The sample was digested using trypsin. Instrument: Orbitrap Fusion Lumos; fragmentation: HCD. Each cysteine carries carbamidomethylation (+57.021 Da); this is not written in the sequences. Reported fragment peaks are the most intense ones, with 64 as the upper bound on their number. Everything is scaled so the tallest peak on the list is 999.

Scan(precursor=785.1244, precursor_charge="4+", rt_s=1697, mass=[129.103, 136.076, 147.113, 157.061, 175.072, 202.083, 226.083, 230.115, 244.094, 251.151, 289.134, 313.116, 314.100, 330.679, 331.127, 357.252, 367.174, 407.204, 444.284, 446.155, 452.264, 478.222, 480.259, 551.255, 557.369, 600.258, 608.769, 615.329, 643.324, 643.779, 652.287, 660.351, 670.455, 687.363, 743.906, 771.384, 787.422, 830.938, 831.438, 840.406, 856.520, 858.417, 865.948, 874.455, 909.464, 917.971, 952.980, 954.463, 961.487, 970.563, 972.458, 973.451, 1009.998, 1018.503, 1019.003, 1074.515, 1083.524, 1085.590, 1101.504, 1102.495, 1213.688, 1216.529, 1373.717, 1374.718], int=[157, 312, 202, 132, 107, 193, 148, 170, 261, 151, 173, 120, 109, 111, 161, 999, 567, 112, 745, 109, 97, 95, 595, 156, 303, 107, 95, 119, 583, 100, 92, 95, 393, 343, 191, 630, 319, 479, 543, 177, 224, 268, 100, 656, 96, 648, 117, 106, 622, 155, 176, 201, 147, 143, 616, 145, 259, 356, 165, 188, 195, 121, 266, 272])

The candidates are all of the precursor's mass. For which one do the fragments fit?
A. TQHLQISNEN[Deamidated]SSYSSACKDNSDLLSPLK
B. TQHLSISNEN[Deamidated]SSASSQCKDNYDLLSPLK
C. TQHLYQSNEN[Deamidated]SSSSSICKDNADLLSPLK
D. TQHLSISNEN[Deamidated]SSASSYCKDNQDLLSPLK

Answer: C, TQHLYQSNEN[Deamidated]SSSSSICKDNADLLSPLK.

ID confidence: 99%
Fragment assignments: [(129.103, "y1-H2O"), (136.076, "Imm-Y"), (147.113, "y1"), (157.061, "int SS-H2O"), (175.072, "int SS"), (202.083, "int SN"), (226.083, "int NE-H2O"), (230.115, "b2"), (244.094, "int NE"), (251.151, "int HL"), (289.134, "int CK"), (313.116, "int SNE-H2O"), (331.127, "int SNE"), (357.252, "y3"), (367.174, "b3"), (444.284, "y4"), (446.155, "int SNEN[Deamidated]"), (452.264, "a4"), (478.222, "b8-NH3^2"), (480.259, "b4"), (551.255, "b9^2"), (557.369, "y5"), (600.258, "b10-NH3^2"), (608.769, "b10^2"), (615.329, "a5"), (643.324, "b5"), (643.779, "b11-NH3^2"), (652.287, "b11^2"), (670.455, "y6"), (687.363, "y12^2"), (743.906, "y13^2"), (771.384, "b6"), (787.422, "y14^2"), (830.938, "y15^2"), (831.438, "y15^2 isotope"), (840.406, "b7-H2O"), (856.520, "y8"), (858.417, "b7"), (865.948, "y16-NH3^2"), (874.455, "y16^2"), (909.464, "y17-NH3^2"), (917.971, "y17^2"), (952.980, "y18-NH3^2"), (961.487, "y18^2"), (970.563, "y9"), (972.458, "b8"), (1009.998, "y19-H2O^2"), (1019.003, "y19^2"), (1074.515, "y20-H2O^2"), (1083.524, "y20^2"), (1085.590, "y10"), (1101.504, "b9"), (1213.688, "y11"), (1216.529, "b10"), (1373.717, "y12"), (1374.718, "y12 isotope")]